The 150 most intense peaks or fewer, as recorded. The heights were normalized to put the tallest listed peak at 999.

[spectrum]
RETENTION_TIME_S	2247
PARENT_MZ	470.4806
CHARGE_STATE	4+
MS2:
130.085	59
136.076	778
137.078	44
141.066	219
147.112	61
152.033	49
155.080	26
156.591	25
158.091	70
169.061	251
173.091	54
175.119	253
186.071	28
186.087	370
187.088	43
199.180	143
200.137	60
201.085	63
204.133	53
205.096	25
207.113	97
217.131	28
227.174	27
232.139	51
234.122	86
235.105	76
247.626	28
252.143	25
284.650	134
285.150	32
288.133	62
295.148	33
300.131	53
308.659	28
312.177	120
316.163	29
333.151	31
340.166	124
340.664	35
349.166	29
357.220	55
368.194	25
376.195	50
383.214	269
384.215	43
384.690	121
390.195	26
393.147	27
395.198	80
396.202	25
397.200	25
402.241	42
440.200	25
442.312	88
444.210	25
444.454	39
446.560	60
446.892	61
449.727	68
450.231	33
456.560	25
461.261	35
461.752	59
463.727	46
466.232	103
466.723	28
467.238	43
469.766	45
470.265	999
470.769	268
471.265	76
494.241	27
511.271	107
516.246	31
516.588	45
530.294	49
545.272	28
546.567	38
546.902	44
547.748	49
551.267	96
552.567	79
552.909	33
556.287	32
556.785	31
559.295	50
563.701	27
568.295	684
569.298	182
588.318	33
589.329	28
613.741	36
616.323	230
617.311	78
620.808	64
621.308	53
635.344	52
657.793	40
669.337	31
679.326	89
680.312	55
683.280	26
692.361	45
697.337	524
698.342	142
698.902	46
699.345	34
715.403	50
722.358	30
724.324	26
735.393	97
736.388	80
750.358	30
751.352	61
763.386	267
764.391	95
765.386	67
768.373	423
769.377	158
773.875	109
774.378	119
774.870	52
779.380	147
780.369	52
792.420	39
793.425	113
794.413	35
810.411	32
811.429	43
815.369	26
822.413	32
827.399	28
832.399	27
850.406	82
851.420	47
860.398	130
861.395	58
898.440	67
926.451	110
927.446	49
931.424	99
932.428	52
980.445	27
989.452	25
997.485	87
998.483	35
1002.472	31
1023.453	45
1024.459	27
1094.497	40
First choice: ANFGSRPFAYAEGQAHR
Match probability: 0.99
Modifications: none | Formula: C83H119N27O24 | Mass error: +0.6 ppm | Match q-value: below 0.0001 | Protein: HECT domain E3 ubiquitin protein ligase 4 (Hectd4, E9Q2E4) | Protein positions: 2550-2566 | Residues whose order the peaks leave open: A1-N2, G4-F8
Assigned peaks: 136.076 imm Y, 568.295 y5, 697.337 y6, 768.373 y7, 186.087 b2, 383.214 y3, 175.119 y1, 169.061 b2-NH3, 569.298 y5 13C, 769.377 y7 13C, 698.342 y6 13C, 284.650 y5++, 860.398 b8-NH3, 340.166 y6-H2O++, 384.690 y7++, 312.177 y2, 774.378 y14++ 13C, 773.875 y14++, 511.271 y4, 931.424 y8, 207.113 internal AY-CO, 551.267 y5-NH3, 679.326 y6-H2O, 235.105 internal AY, 158.091 a2, 201.085 internal AE, 751.352 y7-NH3, 861.395 b8-NH3 13C, 680.312 y6-NH3, 173.091 internal AE-CO, 932.428 y8 13C, 547.748 b10-NH3++, 137.078 imm Y 13C, 384.215 y3 13C, 187.088 b2 13C, 1094.497 b10-NH3, 699.345 y6 13C2, 295.148 y2-NH3, 285.150 y5++ 13C, 1002.472 y9, 333.151 b3, 750.358 y7-H2O, 316.163 internal PFA, 349.166 y6++, 247.626 y4-NH3++, 494.241 y4-NH3, 205.096 internal FG, 156.591 y2++

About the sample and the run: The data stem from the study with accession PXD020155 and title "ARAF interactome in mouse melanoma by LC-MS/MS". Organism(s): Mus musculus. The protease used was trypsin. MS2 spectra: HCD, acquired on Q Exactive HF-X.